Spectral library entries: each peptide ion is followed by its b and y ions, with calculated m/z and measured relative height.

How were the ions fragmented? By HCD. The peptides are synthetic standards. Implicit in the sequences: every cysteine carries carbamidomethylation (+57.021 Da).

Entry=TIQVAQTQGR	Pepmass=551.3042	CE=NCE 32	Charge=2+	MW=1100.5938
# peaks
mz: 660.342 | RelativeIntensity: 100 | assignment: y6
mz: 887.469 | RelativeIntensity: 86 | assignment: y8
mz: 759.411 | RelativeIntensity: 77 | assignment: y7
mz: 343.198 | RelativeIntensity: 65 | assignment: b3
mz: 215.139 | RelativeIntensity: 53 | assignment: b2
mz: 444.238 | RelativeIntensity: 42 | assignment: y8 2+
mz: 461.247 | RelativeIntensity: 23 | assignment: y4
mz: 330.675 | RelativeIntensity: 21 | assignment: y6 2+
mz: 175.119 | RelativeIntensity: 20 | assignment: y1
mz: 232.140 | RelativeIntensity: 18 | assignment: y2
END

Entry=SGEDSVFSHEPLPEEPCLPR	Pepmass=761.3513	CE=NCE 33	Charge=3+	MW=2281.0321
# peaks
mz: 997.477 | RelativeIntensity: 100 | assignment: y8
mz: 642.339 | RelativeIntensity: 97 | assignment: y5
mz: 499.242 | RelativeIntensity: 53 | assignment: y8 2+
mz: 771.382 | RelativeIntensity: 36 | assignment: y6
mz: 1207.614 | RelativeIntensity: 30 | assignment: y10
mz: 900.424 | RelativeIntensity: 26 | assignment: y7
mz: 1075.433 | RelativeIntensity: 25 | assignment: b10
mz: 1285.570 | RelativeIntensity: 20 | assignment: b12
mz: 145.061 | RelativeIntensity: 16 | assignment: b2
mz: 321.673 | RelativeIntensity: 16 | assignment: y5 2+
mz: 274.103 | RelativeIntensity: 15 | assignment: b3
mz: 272.172 | RelativeIntensity: 13 | assignment: y2
mz: 389.130 | RelativeIntensity: 11 | assignment: b4
mz: 175.119 | RelativeIntensity: 8 | assignment: y1
mz: 1110.561 | RelativeIntensity: 7 | assignment: y9
mz: 545.286 | RelativeIntensity: 7 | assignment: y4
mz: 946.390 | RelativeIntensity: 6 | assignment: b9
mz: 854.412 | RelativeIntensity: 6 | assignment: y14 2+
mz: 476.162 | RelativeIntensity: 5 | assignment: b5
mz: 586.746 | RelativeIntensity: 5 | assignment: b11 2+
mz: 1172.485 | RelativeIntensity: 5 | assignment: b11
mz: 538.220 | RelativeIntensity: 5 | assignment: b10 2+
mz: 385.256 | RelativeIntensity: 4 | assignment: y3
mz: 1336.657 | RelativeIntensity: 4 | assignment: y11
mz: 1004.975 | RelativeIntensity: 4 | assignment: y17 2+
mz: 737.361 | RelativeIntensity: 4 | assignment: y12 2+
mz: 575.231 | RelativeIntensity: 3 | assignment: b6
mz: 604.311 | RelativeIntensity: 3 | assignment: y10 2+
mz: 1069.497 | RelativeIntensity: 3 | assignment: y18 2+
END

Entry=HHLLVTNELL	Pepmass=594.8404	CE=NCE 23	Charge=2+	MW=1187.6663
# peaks
mz: 472.751 | RelativeIntensity: 100 | assignment: b8 2+
mz: 944.495 | RelativeIntensity: 71 | assignment: b8
mz: 529.293 | RelativeIntensity: 34 | assignment: b9 2+
mz: 600.362 | RelativeIntensity: 23 | assignment: b5
mz: 245.186 | RelativeIntensity: 16 | assignment: y2
mz: 1057.579 | RelativeIntensity: 10 | assignment: b9
mz: 815.452 | RelativeIntensity: 8 | assignment: b7
mz: 701.409 | RelativeIntensity: 6 | assignment: b6
mz: 408.230 | RelativeIntensity: 6 | assignment: b7 2+
mz: 132.102 | RelativeIntensity: 6 | assignment: y1
mz: 501.293 | RelativeIntensity: 6 | assignment: b4
mz: 589.319 | RelativeIntensity: 4 | assignment: y5
mz: 275.125 | RelativeIntensity: 2 | assignment: b2
mz: 388.209 | RelativeIntensity: 2 | assignment: b3
mz: 688.388 | RelativeIntensity: 2 | assignment: y6
mz: 374.229 | RelativeIntensity: 2 | assignment: y3
mz: 488.271 | RelativeIntensity: 1 | assignment: y4
END

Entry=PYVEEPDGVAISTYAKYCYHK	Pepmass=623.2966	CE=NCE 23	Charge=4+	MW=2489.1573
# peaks
mz: 752.866 | RelativeIntensity: 100 | assignment: y12 2+
mz: 660.806 | RelativeIntensity: 43 | assignment: y10 2+
mz: 717.348 | RelativeIntensity: 35 | assignment: y11 2+
mz: 618.277 | RelativeIntensity: 32 | assignment: b5
mz: 887.378 | RelativeIntensity: 29 | assignment: b8
mz: 624.970 | RelativeIntensity: 16 | assignment: y16 3+
mz: 617.290 | RelativeIntensity: 14 | assignment: y9 2+
mz: 830.911 | RelativeIntensity: 14 | assignment: y14 2+
mz: 502.247 | RelativeIntensity: 9 | assignment: y12 3+
mz: 986.447 | RelativeIntensity: 8 | assignment: b9
mz: 1057.484 | RelativeIntensity: 8 | assignment: b10
mz: 802.401 | RelativeIntensity: 6 | assignment: y13 2+
mz: 489.234 | RelativeIntensity: 5 | assignment: b4
mz: 478.568 | RelativeIntensity: 5 | assignment: y11 3+
mz: 830.357 | RelativeIntensity: 4 | assignment: b7
mz: 566.766 | RelativeIntensity: 4 | assignment: y8 2+
mz: 360.192 | RelativeIntensity: 3 | assignment: b3
mz: 261.123 | RelativeIntensity: 3 | assignment: b2
mz: 554.277 | RelativeIntensity: 2 | assignment: y14 3+
mz: 535.269 | RelativeIntensity: 2 | assignment: y13 3+
mz: 969.461 | RelativeIntensity: 2 | assignment: y7
mz: 485.234 | RelativeIntensity: 2 | assignment: y7 2+
mz: 936.951 | RelativeIntensity: 2 | assignment: y16 2+
mz: 147.113 | RelativeIntensity: 1 | assignment: y1
mz: 440.873 | RelativeIntensity: 1 | assignment: y10 3+
END

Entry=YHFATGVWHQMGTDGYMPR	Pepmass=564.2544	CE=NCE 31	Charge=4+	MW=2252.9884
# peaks
mz: 403.212 | RelativeIntensity: 100 | assignment: y3
mz: 272.172 | RelativeIntensity: 99 | assignment: y2
mz: 301.130 | RelativeIntensity: 72 | assignment: b2
mz: 623.297 | RelativeIntensity: 42 | assignment: y5
mz: 175.119 | RelativeIntensity: 29 | assignment: y1
mz: 566.276 | RelativeIntensity: 27 | assignment: y4
mz: 448.198 | RelativeIntensity: 26 | assignment: b3
mz: 614.288 | RelativeIntensity: 26 | assignment: b10 2+
mz: 738.324 | RelativeIntensity: 19 | assignment: y6
mz: 677.304 | RelativeIntensity: 19 | assignment: b6
mz: 708.319 | RelativeIntensity: 17 | assignment: b12 2+
mz: 844.867 | RelativeIntensity: 13 | assignment: b15 2+
mz: 776.373 | RelativeIntensity: 11 | assignment: b7
mz: 679.809 | RelativeIntensity: 10 | assignment: b11 2+
mz: 519.235 | RelativeIntensity: 8 | assignment: b4
mz: 202.110 | RelativeIntensity: 6 | assignment: y3 2+
mz: 550.259 | RelativeIntensity: 5 | assignment: b9 2+
mz: 903.906 | RelativeIntensity: 5 | assignment: y16 2+
mz: 962.452 | RelativeIntensity: 5 | assignment: b8
mz: 620.283 | RelativeIntensity: 4 | assignment: b5
mz: 758.843 | RelativeIntensity: 4 | assignment: b13 2+
mz: 1099.511 | RelativeIntensity: 4 | assignment: b9
mz: 816.357 | RelativeIntensity: 4 | assignment: b14 2+
mz: 136.589 | RelativeIntensity: 3 | assignment: y2 2+
mz: 283.641 | RelativeIntensity: 3 | assignment: y4 2+
mz: 1155.492 | RelativeIntensity: 2 | assignment: y10
mz: 896.393 | RelativeIntensity: 2 | assignment: y8
mz: 312.152 | RelativeIntensity: 2 | assignment: y5 2+
mz: 926.399 | RelativeIntensity: 2 | assignment: b16 2+
mz: 868.388 | RelativeIntensity: 2 | assignment: y15 2+
END

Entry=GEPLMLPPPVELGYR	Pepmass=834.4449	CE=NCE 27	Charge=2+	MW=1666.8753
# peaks
mz: 1027.557 | RelativeIntensity: 100 | assignment: y9
mz: 641.333 | RelativeIntensity: 20 | assignment: b6
mz: 1140.641 | RelativeIntensity: 15 | assignment: y10
mz: 528.249 | RelativeIntensity: 11 | assignment: b5
mz: 514.282 | RelativeIntensity: 10 | assignment: y9 2+
mz: 930.504 | RelativeIntensity: 6 | assignment: y8
mz: 1271.682 | RelativeIntensity: 6 | assignment: y11
mz: 397.208 | RelativeIntensity: 3 | assignment: b4
mz: 284.124 | RelativeIntensity: 3 | assignment: b3
mz: 741.413 | RelativeIntensity: 3 | assignment: y13 2+
mz: 465.756 | RelativeIntensity: 2 | assignment: y8 2+
mz: 833.452 | RelativeIntensity: 1 | assignment: y7
mz: 508.288 | RelativeIntensity: 1 | assignment: y4
mz: 1384.766 | RelativeIntensity: 1 | assignment: y12
mz: 570.824 | RelativeIntensity: 1 | assignment: y10 2+
mz: 417.229 | RelativeIntensity: 1 | assignment: y7 2+
mz: 175.119 | RelativeIntensity: 1 | assignment: y1
END

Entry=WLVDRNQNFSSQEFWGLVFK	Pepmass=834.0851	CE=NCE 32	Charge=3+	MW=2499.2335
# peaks
mz: 1101.042 | RelativeIntensity: 100 | assignment: y18 2+
mz: 294.181 | RelativeIntensity: 84 | assignment: y2
mz: 1026.512 | RelativeIntensity: 74 | assignment: b8
mz: 300.171 | RelativeIntensity: 69 | assignment: b2
mz: 896.503 | RelativeIntensity: 67 | assignment: y7
mz: 563.355 | RelativeIntensity: 66 | assignment: y5
mz: 1025.546 | RelativeIntensity: 65 | assignment: y8
mz: 749.434 | RelativeIntensity: 63 | assignment: y6
mz: 1327.668 | RelativeIntensity: 54 | assignment: y11
mz: 1240.636 | RelativeIntensity: 50 | assignment: y10
mz: 393.250 | RelativeIntensity: 43 | assignment: y3
mz: 147.113 | RelativeIntensity: 35 | assignment: y1
mz: 1157.584 | RelativeIntensity: 32 | assignment: y19 2+
mz: 1051.508 | RelativeIntensity: 30 | assignment: y17 2+
mz: 912.469 | RelativeIntensity: 28 | assignment: b7
mz: 1153.604 | RelativeIntensity: 26 | assignment: y9
mz: 587.294 | RelativeIntensity: 20 | assignment: b9 2+
mz: 1173.580 | RelativeIntensity: 20 | assignment: b9
mz: 513.759 | RelativeIntensity: 19 | assignment: b8 2+
mz: 506.334 | RelativeIntensity: 15 | assignment: y4
mz: 1260.612 | RelativeIntensity: 15 | assignment: b10
mz: 1347.644 | RelativeIntensity: 14 | assignment: b11
mz: 784.410 | RelativeIntensity: 11 | assignment: b6
mz: 876.410 | RelativeIntensity: 11 | assignment: b14 2+
mz: 197.128 | RelativeIntensity: 11 | assignment: y3 2+
mz: 399.239 | RelativeIntensity: 10 | assignment: b3
mz: 738.355 | RelativeIntensity: 9 | assignment: b12 2+
mz: 997.961 | RelativeIntensity: 9 | assignment: b16 2+
mz: 282.181 | RelativeIntensity: 9 | assignment: y5 2+
mz: 1474.737 | RelativeIntensity: 9 | assignment: y12
END

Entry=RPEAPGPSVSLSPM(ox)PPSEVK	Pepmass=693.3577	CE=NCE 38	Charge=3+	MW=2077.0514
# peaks
mz: 656.361 | RelativeIntensity: 100 | assignment: y6
mz: 608.315 | RelativeIntensity: 51 | assignment: b6
mz: 454.241 | RelativeIntensity: 26 | assignment: b4
mz: 792.400 | RelativeIntensity: 21 | assignment: b8
mz: 900.450 | RelativeIntensity: 19 | assignment: y8
mz: 978.500 | RelativeIntensity: 14 | assignment: b10
mz: 147.113 | RelativeIntensity: 14 | assignment: y1
mz: 450.728 | RelativeIntensity: 13 | assignment: y8 2+
mz: 559.309 | RelativeIntensity: 13 | assignment: y5
mz: 383.204 | RelativeIntensity: 11 | assignment: b3
mz: 961.482 | RelativeIntensity: 10 | assignment: y19 2+
mz: 246.181 | RelativeIntensity: 9 | assignment: y2
mz: 891.468 | RelativeIntensity: 8 | assignment: b9
mz: 987.482 | RelativeIntensity: 7 | assignment: y9
mz: 489.754 | RelativeIntensity: 7 | assignment: b10 2+
mz: 396.704 | RelativeIntensity: 6 | assignment: b8 2+
mz: 353.188 | RelativeIntensity: 6 | assignment: b7 2+
mz: 1178.616 | RelativeIntensity: 6 | assignment: b12
mz: 803.397 | RelativeIntensity: 5 | assignment: y7
mz: 254.161 | RelativeIntensity: 5 | assignment: b2
mz: 462.256 | RelativeIntensity: 4 | assignment: y4
mz: 1091.584 | RelativeIntensity: 4 | assignment: b11
mz: 328.684 | RelativeIntensity: 3 | assignment: y6 2+
mz: 551.294 | RelativeIntensity: 3 | assignment: b5
mz: 494.244 | RelativeIntensity: 2 | assignment: y9 2+
mz: 1100.566 | RelativeIntensity: 2 | assignment: y10
mz: 304.661 | RelativeIntensity: 2 | assignment: b6 2+
mz: 446.238 | RelativeIntensity: 2 | assignment: b9 2+
mz: 402.202 | RelativeIntensity: 1 | assignment: y7 2+
mz: 276.150 | RelativeIntensity: 1 | assignment: b5 2+
END

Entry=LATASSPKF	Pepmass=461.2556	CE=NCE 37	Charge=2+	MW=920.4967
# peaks
mz: 391.234 | RelativeIntensity: 100 | assignment: y3
mz: 185.128 | RelativeIntensity: 43 | assignment: b2
mz: 737.383 | RelativeIntensity: 31 | assignment: y7
mz: 294.181 | RelativeIntensity: 25 | assignment: y2
mz: 565.298 | RelativeIntensity: 23 | assignment: y5
mz: 478.266 | RelativeIntensity: 18 | assignment: y4
mz: 808.420 | RelativeIntensity: 18 | assignment: y8
mz: 636.335 | RelativeIntensity: 17 | assignment: y6
mz: 166.086 | RelativeIntensity: 10 | assignment: y1
mz: 286.176 | RelativeIntensity: 7 | assignment: b3
mz: 378.716 | RelativeIntensity: 1 | assignment: b8 2+
END